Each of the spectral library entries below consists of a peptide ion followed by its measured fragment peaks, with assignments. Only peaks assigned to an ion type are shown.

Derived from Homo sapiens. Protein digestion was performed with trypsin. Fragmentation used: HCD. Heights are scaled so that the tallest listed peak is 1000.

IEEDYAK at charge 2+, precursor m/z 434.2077
84.045|100 immonium E-H2O
84.082|261 immonium K-NH3
86.097|1000 immonium L/I
88.040|66 immonium D
102.056|98 immonium E
129.103|214 y1-H2O
130.087|114 y1-NH3
136.076|163 immonium Y
147.113|163 y1
215.140|165 a2
218.151|63 y2
243.135|47 b2
381.215|54 y3
625.284|67 y5
754.322|71 y6
Probability: 0.99